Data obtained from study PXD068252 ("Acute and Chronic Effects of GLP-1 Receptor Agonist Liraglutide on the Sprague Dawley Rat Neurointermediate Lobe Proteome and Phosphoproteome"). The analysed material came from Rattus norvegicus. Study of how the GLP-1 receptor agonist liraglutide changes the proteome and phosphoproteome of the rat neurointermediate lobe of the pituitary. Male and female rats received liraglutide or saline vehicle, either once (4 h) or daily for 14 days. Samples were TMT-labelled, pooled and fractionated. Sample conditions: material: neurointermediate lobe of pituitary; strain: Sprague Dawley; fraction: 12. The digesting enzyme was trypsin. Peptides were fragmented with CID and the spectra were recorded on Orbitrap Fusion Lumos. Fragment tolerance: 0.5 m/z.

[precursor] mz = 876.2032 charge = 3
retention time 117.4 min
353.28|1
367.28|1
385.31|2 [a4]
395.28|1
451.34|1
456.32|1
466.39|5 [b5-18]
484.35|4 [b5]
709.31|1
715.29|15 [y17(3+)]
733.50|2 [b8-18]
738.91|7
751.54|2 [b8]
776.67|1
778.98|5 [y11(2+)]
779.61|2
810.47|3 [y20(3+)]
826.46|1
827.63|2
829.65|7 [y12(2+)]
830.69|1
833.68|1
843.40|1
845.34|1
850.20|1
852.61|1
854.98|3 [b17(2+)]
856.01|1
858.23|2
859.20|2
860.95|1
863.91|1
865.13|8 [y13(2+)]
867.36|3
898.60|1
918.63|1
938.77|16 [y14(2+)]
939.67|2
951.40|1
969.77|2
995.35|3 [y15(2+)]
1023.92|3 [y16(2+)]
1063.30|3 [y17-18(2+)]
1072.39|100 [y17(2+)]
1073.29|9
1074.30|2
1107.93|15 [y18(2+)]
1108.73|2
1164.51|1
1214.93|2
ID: VVTIAPGLFATPLLTTLPDK(+304.21)VR, 0.99
Chemical formula: C117[13C]7H209N27[15N]2O32
Theoretical neutral mass: 2625.5794 Da
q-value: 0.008
Protein: 3-hydroxyacyl-CoA dehydrogenase type-2 (Hsd17b10, O70351)
Taxon: Rattus norvegicus
Neutral mass: 2625.588 Da